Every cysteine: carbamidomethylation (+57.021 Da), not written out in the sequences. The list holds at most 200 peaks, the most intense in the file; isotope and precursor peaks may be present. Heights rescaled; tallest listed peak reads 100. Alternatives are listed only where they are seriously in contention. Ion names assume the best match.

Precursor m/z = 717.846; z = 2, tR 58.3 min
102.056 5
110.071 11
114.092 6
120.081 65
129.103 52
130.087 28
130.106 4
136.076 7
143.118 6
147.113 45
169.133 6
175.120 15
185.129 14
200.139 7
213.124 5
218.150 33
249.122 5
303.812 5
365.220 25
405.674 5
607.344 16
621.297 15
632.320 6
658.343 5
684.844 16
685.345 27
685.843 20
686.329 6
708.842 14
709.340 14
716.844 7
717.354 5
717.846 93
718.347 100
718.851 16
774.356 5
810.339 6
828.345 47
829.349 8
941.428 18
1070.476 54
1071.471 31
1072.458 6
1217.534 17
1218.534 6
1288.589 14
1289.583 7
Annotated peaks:
147.113 → y1 +K
218.150 → y2 +A
365.220 → y3 +F
607.344 → y5 +LE
632.320 → y10(2+)
828.345 → b6
941.428 → b7 +L
1070.476 → b8 +E
1217.534 → b9 +F
1288.589 → b10 +A
129.103 → y1-18
130.087 → y1-17
200.139 → y2-18
810.339 → b6-18
405.674 → b6-18(2+)
708.842 → p-18(2+)
717.846 → p(2+)
102.056 → E immonium
120.081 → F immonium
130.106 → y1-18 M+1
709.340 → p-18(2+) M+1
718.347 → p(2+) M+1
718.851 → p(2+) M+2
829.349 → b6 M+1
1071.471 → b8 M+1
1218.534 → b9 M+1
1289.583 → b10 M+1
Top candidate: (+42.01)-EREQQDLEFAK
Match confidence: 0.65
Alternative assignments: none

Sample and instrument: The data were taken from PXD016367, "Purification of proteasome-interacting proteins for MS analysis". The origin of the sample is Homo sapiens. The study screens for proteins that interact with the proteasome in human HCT116 cells. Cells with an endogenous PSMD6-EGFP-3xFLAG knock-in and untagged wild-type cells were formaldehyde cross-linked, and proteasome complexes were affinity-purified with anti-FLAG beads for LC-MS/MS, with wild type as the background control. Conditions of this sample: strain: HCT116; material: cells; genotype: PSMD6-EGFP-3xFLAG knock-in (homozygous); treatment: formaldehyde cross-linking 0.2%; extract: anti-FLAG pull-down, FLAG peptide elution. For digestion, trypsin was used. Spectra were acquired by HCD fragmentation; the instrument was Q Exactive.